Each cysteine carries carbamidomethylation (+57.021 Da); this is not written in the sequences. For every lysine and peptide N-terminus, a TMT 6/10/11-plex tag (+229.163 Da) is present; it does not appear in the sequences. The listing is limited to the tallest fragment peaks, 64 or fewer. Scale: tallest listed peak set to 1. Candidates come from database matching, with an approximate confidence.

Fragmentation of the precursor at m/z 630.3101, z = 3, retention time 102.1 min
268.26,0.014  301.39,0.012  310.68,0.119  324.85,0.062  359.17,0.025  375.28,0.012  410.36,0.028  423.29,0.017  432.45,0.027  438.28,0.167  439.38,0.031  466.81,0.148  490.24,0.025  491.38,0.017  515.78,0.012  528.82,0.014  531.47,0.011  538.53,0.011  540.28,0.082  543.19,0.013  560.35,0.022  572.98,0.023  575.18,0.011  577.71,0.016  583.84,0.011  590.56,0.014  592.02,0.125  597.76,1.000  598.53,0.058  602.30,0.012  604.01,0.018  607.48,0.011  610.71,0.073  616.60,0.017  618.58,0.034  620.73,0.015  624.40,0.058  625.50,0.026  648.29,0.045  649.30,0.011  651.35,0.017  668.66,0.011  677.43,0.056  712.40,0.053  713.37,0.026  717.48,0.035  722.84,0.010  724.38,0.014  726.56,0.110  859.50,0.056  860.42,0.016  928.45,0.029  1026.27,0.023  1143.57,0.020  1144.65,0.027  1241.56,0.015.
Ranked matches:
- AHPLSQS(ph)FSSYSIR, leaning, 80%
- AHPLS(ph)QSFSSYSIR, doubtful, 20%
Organism: Mus musculus
Peak assignments for the first candidate:
ion	m/z
b4²⁺	324.85
a2	410.36
b6²⁺	432.45
b2	438.28
b2 13C	439.38
b7-H3PO4²⁺	466.81
b8-H3PO4²⁺	540.28
precursor-H3PO4³⁺	597.76
b4	648.29
b4 13C	649.30
y12-H3PO4²⁺	677.43
y6	712.40
y6 13C	713.37
y12²⁺	726.56
y7	859.50
y7 13C	860.42
y8-H3PO4	928.45
y10-H3PO4	1143.57
y10	1241.56

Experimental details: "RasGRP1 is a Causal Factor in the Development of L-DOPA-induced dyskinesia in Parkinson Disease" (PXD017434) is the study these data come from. Species: Mus musculus. The sample: material: striatum; treatment: L-DOPA; extract: phosphopeptide enrichment (Fe-NTA). For digestion, trypsin was used. Precursors were fragmented using CID; instrument: Orbitrap Fusion. Fragment m/z values are accurate only to about 0.5.